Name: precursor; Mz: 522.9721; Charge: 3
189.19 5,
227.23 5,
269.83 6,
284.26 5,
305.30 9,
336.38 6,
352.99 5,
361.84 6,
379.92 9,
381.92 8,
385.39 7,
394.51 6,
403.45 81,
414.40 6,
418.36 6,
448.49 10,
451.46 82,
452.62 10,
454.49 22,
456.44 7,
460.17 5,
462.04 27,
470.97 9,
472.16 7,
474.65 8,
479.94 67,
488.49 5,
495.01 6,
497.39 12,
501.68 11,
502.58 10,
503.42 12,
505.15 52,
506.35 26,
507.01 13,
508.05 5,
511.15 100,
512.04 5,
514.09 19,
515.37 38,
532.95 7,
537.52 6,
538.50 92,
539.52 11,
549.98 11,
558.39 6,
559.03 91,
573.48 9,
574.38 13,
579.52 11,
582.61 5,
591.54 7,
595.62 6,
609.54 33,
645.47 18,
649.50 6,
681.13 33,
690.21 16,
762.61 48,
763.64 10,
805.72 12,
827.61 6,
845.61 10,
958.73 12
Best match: STSQVAASLLASK[+304.2071] [very strong]
Molecular formula: C61[13C]7H120N16[15N]2O23
Mass error: -0.3 ppm
Explained intensity: 52%
Cleavages seen: 9 of 12
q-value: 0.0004
Taxon: Homo sapiens
Precursor neutral mass: 1565.894 Da
Residues the ladder does not order: S1-T2, S3-Q4, S8-L9
Peak annotations:
189.19 5 = b2,
227.23 5 = none,
269.83 6 = y2^2,
284.26 5 = none,
305.30 9 = y3^2,
336.38 6 = none,
352.99 5 = none,
361.84 6 = y4^2,
379.92 9 = none,
381.92 8 = none,
385.39 7 = none,
394.51 6 = none,
403.45 81 = none,
414.40 6 = b9-H2O^2,
418.36 6 = none,
448.49 10 = none,
451.46 82 = y1,
452.62 10 = y1 M+1,
454.49 22 = none,
456.44 7 = none,
460.17 5 = none,
462.04 27 = y6^2,
470.97 9 = b10-H2O^2,
472.16 7 = none,
474.65 8 = none,
479.94 67 = b10^2,
488.49 5 = y7-H2O^2,
495.01 6 = none,
497.39 12 = y7^2,
501.68 11 = none,
502.58 10 = none,
503.42 12 = b5,
505.15 52 = none,
506.35 26 = none,
507.01 13 = none,
508.05 5 = none,
511.15 100 = none,
512.04 5 = none,
514.09 19 = none,
515.37 38 = b11^2,
532.95 7 = y8^2,
537.52 6 = none,
538.50 92 = y2,
539.52 11 = y2 M+1,
549.98 11 = b12-H2O^2,
558.39 6 = none,
559.03 91 = b12^2,
573.48 9 = y9-H2O^2,
574.38 13 = b6,
579.52 11 = none,
582.61 5 = y9^2,
591.54 7 = y3-H2O,
595.62 6 = none,
609.54 33 = y3,
645.47 18 = b7,
649.50 6 = none,
681.13 33 = none,
690.21 16 = y11^2,
762.61 48 = none,
763.64 10 = none,
805.72 12 = none,
827.61 6 = b9-H2O,
845.61 10 = b9,
958.73 12 = b10

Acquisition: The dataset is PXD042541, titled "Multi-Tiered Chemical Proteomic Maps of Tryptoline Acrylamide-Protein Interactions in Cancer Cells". Sample source (organism): Homo sapiens. Conditions of this sample: strain: Ramos; material: cells. Digestion was done with trypsin. Fragmented using CID. MS2 resolution: low (0.5 m/z tolerance).